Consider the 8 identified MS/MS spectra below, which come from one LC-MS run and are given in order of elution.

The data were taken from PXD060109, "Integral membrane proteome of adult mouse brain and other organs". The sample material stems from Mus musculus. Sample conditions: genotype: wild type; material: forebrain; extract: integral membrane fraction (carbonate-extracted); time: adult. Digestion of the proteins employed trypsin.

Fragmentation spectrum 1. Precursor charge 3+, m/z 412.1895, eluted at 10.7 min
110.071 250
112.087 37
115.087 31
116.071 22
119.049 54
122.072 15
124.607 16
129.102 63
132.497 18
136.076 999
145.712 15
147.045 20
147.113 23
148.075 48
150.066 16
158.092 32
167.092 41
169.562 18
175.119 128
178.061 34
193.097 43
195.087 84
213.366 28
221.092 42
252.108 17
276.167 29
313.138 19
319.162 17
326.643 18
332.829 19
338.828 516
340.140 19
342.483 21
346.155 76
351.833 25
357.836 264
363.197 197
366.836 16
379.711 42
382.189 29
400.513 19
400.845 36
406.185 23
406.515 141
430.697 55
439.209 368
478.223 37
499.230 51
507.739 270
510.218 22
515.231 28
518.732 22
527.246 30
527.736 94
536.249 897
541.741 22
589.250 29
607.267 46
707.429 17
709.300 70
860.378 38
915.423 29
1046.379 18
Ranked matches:
1) YGHNREDSTR: very high, 99%
Modifications: none; Mass error: -1.6 ppm; Matched intensity: 83%; Source protein: G-protein coupled receptor-associated protein LMBRD2 (Lmbrd2, Q8C561); Taxon: Mus musculus; Residues whose order the peaks leave open: none
Ions assigned:
175.119  y1
276.167  y2
363.197  y3
478.223  y4
607.267  y5
382.189  y6^2
439.209  y7^2
507.739  y8^2
338.828  y8^3
536.249  y9^2
357.836  y9^3
221.092  b2
158.092  y1-NH3
860.378  y7-NH3
430.697  y7-NH3^2
499.230  y8-NH3^2
527.246  y9-H2O^2
527.736  y9-NH3^2
340.140  b3-H2O
193.097  a2
406.185  precursor-H2O^3
406.515  precursor-NH3^3
167.092  int GH-CO
195.087  int GH
252.108  int HN
110.071  H immonium
112.087  R-NH3 immonium
136.076  Y immonium

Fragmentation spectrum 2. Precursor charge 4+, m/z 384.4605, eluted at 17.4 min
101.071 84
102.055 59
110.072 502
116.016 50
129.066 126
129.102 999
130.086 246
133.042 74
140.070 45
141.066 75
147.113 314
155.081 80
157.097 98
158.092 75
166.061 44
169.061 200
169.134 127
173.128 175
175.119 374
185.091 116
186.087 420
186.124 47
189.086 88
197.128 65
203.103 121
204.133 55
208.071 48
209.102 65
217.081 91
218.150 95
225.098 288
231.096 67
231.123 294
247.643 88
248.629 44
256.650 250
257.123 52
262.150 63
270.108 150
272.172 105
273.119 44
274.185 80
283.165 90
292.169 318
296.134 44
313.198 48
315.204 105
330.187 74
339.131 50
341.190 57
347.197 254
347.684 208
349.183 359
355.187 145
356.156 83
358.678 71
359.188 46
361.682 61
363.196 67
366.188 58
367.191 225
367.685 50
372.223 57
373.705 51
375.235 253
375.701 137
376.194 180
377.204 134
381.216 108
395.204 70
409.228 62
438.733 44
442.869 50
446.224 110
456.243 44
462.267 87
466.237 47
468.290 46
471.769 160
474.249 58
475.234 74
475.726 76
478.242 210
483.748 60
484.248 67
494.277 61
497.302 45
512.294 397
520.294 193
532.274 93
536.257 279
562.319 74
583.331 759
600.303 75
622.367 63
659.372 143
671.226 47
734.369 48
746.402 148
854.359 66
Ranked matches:
1) TEKHPPVSPGKTEK: very high, 99%
Modifications: none; Mass error: -1.4 ppm; Matched intensity: 29%; Source protein: Ankyrin-2 (Ank2, Q8C8R3); Taxon: Mus musculus; Residues whose order the peaks leave open: T1-E2, P6-V7, G10-K11, T12-E13
Ions assigned:
147.113  y1
377.204  y3
562.319  y5
659.372  y6
330.187  y6^2
746.402  y7
373.705  y7^2
471.769  y9^2
520.294  y10^2
347.197  y10^3
231.096  b2
359.188  b3
248.629  b4^2
438.733  b8^2
129.102  y1-H2O
130.086  y1-NH3
478.242  b4-H2O
203.103  a2
395.204  int EKH
102.055  E immonium
110.072  H immonium

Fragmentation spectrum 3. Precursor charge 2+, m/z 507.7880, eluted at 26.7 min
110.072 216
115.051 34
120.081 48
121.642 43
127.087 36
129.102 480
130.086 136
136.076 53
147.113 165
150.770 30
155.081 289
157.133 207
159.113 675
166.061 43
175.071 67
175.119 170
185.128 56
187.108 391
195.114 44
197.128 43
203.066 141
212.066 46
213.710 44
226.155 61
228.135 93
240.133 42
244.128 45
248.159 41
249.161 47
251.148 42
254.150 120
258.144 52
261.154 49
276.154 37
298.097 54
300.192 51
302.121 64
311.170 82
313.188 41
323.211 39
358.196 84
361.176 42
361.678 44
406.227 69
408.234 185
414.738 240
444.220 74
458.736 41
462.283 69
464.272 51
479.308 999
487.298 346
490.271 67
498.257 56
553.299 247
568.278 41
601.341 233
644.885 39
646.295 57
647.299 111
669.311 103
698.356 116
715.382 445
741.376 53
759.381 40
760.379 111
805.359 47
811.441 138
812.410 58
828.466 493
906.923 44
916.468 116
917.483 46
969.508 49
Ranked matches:
1) SVLNNPSKR: very high, 99%
Modifications: none; Mass error: -0.3 ppm; Matched intensity: 38%; Source protein: Voltage-dependent L-type calcium channel subunit beta-4 (Cacnb4, Q8R0S4); Taxon: Mus musculus; Residues whose order the peaks leave open: P6-K8
Ions assigned:
175.119  y1
487.298  y4
601.341  y5
715.382  y6
358.196  y6^2
828.466  y7
414.738  y7^2
464.272  y8^2
187.108  b2
300.192  b3
698.356  y6-NH3
811.441  y7-NH3
406.227  y7-NH3^2
159.113  a2
313.188  int PSK

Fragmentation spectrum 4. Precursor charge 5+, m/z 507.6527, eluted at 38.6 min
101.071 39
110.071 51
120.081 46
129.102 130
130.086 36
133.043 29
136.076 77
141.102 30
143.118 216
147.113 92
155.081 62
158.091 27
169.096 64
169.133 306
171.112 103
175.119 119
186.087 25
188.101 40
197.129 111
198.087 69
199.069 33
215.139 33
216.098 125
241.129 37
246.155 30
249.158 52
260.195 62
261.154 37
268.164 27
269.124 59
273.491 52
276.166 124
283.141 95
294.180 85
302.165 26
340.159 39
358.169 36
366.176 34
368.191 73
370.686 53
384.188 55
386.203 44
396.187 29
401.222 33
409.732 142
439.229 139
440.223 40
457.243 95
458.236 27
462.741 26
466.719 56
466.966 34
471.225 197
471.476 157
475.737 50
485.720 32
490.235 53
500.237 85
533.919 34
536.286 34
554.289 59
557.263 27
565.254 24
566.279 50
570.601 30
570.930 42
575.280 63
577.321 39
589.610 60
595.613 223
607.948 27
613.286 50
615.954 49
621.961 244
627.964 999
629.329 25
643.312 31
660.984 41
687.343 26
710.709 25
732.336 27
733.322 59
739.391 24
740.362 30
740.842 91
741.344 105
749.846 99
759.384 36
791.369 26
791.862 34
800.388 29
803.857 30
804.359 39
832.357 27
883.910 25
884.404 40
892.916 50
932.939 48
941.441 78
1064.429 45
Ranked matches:
1) AVNTAPVPGQTPHDESDRRTETR: very high, 99%
Modifications: none; Mass error: +0.1 ppm; Matched intensity: 62%; Source protein: Synaptotagmin-7 (Syt7, Q9R0N7); Taxon: Mus musculus; Residues whose order the peaks leave open: A1-V2, N3-T4, G9-Q10, P12-D14, E15-D17, R18-E21
Ions assigned:
175.119  y1
276.166  y2
409.732  y6^2
273.491  y6^3
575.280  y9^2
749.846  y12^2
500.237  y12^3
533.919  y13^3
892.916  y15^2
595.613  y15^3
941.441  y16^2
627.964  y16^3
660.984  y17^3
171.112  b2
386.203  b4
457.243  b5
554.289  b6
158.091  y1-NH3
401.222  y6-NH3^2
458.236  y7-H2O^2
566.279  y9-H2O^2
740.842  y12-H2O^2
741.344  y12-NH3^2
791.369  y13-H2O^2
791.862  y13-NH3^2
883.910  y15-H2O^2
884.404  y15-NH3^2
368.191  b4-H2O
439.229  b5-H2O
536.286  b6-H2O
143.118  a2
141.102  int AP-CO
155.081  int PG
169.096  int AP
169.133  int PV-CO
186.087  int GQ
188.101  int NT-CO
197.129  int PV
198.087  int NT-H2O
216.098  int NT
268.164  int APV
283.141  int PGQ
294.180  int PVP
384.188  int NTAP
101.071  Q immonium
110.071  H immonium

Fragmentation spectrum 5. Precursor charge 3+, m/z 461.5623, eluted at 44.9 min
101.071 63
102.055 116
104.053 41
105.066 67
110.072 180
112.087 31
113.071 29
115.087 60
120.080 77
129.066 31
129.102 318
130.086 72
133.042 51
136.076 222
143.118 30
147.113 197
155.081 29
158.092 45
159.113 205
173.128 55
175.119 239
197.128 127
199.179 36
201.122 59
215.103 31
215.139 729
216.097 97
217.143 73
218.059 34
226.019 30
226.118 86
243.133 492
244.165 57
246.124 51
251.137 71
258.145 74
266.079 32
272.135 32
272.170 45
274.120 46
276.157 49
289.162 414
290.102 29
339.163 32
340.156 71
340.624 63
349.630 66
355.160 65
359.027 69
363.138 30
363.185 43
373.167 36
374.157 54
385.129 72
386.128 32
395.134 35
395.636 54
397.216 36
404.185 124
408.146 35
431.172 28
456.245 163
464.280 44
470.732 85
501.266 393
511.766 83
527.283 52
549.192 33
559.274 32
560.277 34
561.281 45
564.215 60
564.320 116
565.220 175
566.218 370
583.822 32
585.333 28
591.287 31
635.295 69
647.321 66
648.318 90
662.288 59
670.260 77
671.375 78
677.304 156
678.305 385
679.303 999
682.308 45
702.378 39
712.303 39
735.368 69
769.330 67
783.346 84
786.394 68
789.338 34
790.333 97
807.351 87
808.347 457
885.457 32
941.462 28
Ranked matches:
1) LSC[Carbamidomethyl]HVDAVPQEK: high, 90%
Modifications: carbamidomethylation on C3; Mass error: -0.7 ppm; Matched intensity: 20%; Source protein: MAM domain-containing glycosylphosphatidylinositol anchor protein 1 (Mdga1, Q0PMG2); Taxon: Mus musculus; Residues whose order the peaks leave open: P9-Q10
Ions assigned:
147.113  y1
276.157  y2
501.266  y4
251.137  y4^2
671.375  y6
786.394  y7
885.457  y8
511.766  y9^2
635.295  y11^2
201.122  b2
712.303  b6
783.346  b7
129.102  y1-H2O
130.086  y1-NH3
258.145  y2-H2O
173.128  a2
101.071  Q immonium
102.055  E immonium
110.072  H immonium
133.042  C(cam) immonium

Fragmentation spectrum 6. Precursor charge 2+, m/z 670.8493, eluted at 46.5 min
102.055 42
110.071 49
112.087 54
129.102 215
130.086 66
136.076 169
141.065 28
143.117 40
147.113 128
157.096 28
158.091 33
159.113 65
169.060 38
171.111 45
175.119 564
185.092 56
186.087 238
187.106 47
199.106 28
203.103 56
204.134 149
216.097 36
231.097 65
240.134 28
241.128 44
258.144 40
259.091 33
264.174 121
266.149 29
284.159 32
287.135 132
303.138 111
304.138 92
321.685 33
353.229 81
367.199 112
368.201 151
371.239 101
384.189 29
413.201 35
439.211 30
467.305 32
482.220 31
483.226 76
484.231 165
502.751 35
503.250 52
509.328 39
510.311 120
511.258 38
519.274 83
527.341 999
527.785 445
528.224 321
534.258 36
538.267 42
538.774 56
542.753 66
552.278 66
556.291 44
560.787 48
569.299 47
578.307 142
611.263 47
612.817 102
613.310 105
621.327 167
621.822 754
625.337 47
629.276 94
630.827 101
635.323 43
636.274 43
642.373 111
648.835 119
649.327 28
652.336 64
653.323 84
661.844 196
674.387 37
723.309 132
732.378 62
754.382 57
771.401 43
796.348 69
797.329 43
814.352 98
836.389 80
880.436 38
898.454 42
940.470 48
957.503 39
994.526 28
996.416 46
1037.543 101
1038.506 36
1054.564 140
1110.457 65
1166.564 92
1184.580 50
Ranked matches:
1) ANTPSVEDPVRR: very high, 99%
Modifications: none; Mass error: -0.3 ppm; Matched intensity: 47%; Source protein: Phospholipid phosphatase-related protein type 4 (Plppr4, Q7TME0); Taxon: Mus musculus; Residues whose order the peaks leave open: S5-V6, P9-R11
Ions assigned:
175.119  y1
527.341  y4
642.373  y5
771.401  y6
957.503  y8
1054.564  y9
527.785  y9^2
578.307  y10^2
635.323  y11^2
186.087  b2
287.135  b3
384.189  b4
814.352  b8
1166.564  b11
509.328  y4-H2O
510.311  y4-NH3
625.337  y5-NH3
754.382  y6-NH3
940.470  y8-NH3
1037.543  y9-NH3
519.274  y9-NH3^2
569.299  y10-H2O^2
169.060  b2-NH3
552.278  b6-H2O
796.348  b8-H2O
797.329  b8-NH3
158.091  a2
661.844  precursor-H2O^2
157.096  int PS-CO
159.113  int SV-CO
171.111  int TP-CO
185.092  int PS
187.106  int SV
199.106  int TP
216.097  int NT
266.149  int PSV-H2O
284.159  int PSV
353.229  int PVR
413.201  int PSVE
102.055  E immonium
112.087  R-NH3 immonium

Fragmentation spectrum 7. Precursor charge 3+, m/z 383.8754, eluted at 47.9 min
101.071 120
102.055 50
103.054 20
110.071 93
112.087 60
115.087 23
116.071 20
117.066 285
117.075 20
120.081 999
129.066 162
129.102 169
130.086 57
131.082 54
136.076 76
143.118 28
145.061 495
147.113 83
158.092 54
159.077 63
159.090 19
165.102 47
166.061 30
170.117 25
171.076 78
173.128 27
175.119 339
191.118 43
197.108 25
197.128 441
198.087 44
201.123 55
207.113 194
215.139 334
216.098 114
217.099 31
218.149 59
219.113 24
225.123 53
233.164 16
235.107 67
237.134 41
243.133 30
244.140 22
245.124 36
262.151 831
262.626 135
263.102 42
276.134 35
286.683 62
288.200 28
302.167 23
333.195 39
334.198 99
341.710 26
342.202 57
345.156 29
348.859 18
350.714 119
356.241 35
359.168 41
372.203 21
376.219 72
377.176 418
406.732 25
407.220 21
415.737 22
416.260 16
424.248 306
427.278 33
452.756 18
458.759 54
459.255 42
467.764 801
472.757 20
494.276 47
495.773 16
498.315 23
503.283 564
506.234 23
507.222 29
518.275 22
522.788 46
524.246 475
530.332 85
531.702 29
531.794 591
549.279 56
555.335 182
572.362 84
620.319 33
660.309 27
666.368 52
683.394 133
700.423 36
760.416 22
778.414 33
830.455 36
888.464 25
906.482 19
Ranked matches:
1) SGASFQGALRR: very high, 99%
Modifications: none; Mass error: -0.6 ppm; Matched intensity: 56%; Source protein: Calcium-transporting ATPase (Atp2b2, S4R1C4); Taxon: Mus musculus; Residues whose order the peaks leave open: G7-R10
Ions assigned:
175.119  y1
572.362  y5
286.683  y5^2
700.423  y6
350.714  y6^2
424.248  y7^2
467.764  y8^2
503.283  y9^2
531.794  y10^2
145.061  b2
216.098  b3
158.092  y1-NH3
427.278  y3-NH3
498.315  y4-NH3
555.335  y5-NH3
683.394  y6-NH3
342.202  y6-NH3^2
830.455  y7-NH3
415.737  y7-NH3^2
458.759  y8-H2O^2
459.255  y8-NH3^2
494.276  y9-H2O^2
522.788  y10-H2O^2
198.087  b3-H2O
117.066  a2
129.066  int GA
131.082  int AS-CO
159.077  int AS
207.113  int SF-CO
217.099  int SF-H2O
235.107  int SF
276.134  int FQ
101.071  Q immonium
112.087  R-NH3 immonium
120.081  F immonium

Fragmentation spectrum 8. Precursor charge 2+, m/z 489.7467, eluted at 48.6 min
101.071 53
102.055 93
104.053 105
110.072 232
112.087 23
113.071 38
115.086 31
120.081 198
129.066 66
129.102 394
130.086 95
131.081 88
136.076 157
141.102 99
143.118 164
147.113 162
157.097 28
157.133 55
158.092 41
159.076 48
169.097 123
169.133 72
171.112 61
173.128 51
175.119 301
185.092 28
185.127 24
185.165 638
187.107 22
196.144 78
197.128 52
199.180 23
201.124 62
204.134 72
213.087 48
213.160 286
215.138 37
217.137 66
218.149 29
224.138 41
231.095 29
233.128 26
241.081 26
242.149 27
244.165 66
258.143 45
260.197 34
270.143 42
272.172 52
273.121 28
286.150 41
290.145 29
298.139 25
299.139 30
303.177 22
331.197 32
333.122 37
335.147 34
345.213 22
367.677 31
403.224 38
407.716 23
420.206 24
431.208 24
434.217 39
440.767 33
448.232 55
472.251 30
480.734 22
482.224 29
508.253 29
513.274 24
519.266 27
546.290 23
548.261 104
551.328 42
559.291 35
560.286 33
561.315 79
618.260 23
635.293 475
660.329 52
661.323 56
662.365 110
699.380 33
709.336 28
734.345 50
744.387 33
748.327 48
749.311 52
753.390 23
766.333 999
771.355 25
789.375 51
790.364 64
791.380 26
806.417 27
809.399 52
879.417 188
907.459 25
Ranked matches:
1) VLMSNMQR: very high, 99%
Modifications: none; Mass error: +0.2 ppm; Matched intensity: 43%; Source protein: Microtubule cross-linking factor 3 (Mtcl3, Q6NZL0); Taxon: Mus musculus; Residues whose order the peaks leave open: none
Ions assigned:
175.119  y1
303.177  y2
434.217  y3
548.261  y4
635.293  y5
766.333  y6
879.417  y7
213.160  b2
158.092  y1-NH3
286.150  y2-NH3
618.260  y5-NH3
748.327  y6-H2O
749.311  y6-NH3
431.208  y7-H2O^2
185.165  a2
333.122  int MSN
101.071  Q immonium
104.053  M immonium
112.087  R-NH3 immonium